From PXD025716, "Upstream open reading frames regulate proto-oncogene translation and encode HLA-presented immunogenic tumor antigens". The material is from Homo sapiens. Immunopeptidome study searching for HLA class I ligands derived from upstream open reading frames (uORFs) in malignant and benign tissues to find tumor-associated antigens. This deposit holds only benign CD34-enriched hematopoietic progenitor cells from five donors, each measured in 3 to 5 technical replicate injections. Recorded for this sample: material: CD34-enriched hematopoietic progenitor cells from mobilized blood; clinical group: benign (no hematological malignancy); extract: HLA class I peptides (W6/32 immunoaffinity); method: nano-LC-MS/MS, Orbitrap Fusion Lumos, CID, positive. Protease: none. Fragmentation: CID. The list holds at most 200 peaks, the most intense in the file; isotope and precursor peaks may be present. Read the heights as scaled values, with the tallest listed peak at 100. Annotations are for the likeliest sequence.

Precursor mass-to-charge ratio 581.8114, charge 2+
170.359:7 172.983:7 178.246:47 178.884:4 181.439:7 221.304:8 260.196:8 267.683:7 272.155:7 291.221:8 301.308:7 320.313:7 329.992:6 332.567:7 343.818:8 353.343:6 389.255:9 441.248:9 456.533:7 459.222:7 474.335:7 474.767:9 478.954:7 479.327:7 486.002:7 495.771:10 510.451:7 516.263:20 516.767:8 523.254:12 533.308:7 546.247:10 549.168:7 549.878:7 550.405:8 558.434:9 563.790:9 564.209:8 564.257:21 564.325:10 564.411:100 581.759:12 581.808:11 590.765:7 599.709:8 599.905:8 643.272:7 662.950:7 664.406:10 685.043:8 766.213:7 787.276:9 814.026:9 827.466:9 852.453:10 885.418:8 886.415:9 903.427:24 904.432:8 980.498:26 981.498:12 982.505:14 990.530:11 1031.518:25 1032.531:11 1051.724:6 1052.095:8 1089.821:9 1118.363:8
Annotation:
260.196: y2+
389.255: y3-H2O+
495.771: y8++
516.263: b9++
516.767: b9++ isotope
581.808: precursor++
643.272: b6+
664.406: y6+
827.466: y7+
885.418: b8-H2O+
886.415: b8-H2O+ isotope
903.427: b8+
904.432: b8+ isotope
990.530: y8+
1031.518: b9+
Match: ATYYGSLFKL, probability 0.99
Modifications: none; Chemical formula: C57H83N11O15; Share of listed intensity explained: 23%; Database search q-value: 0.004; From protein: Ribosomal oxygenase 2 (RIOX2, Q8IUF8); Precursor neutral mass: 1161.608 Da; Stretches of unproven order: A1-T2, G5-S6, L7-F8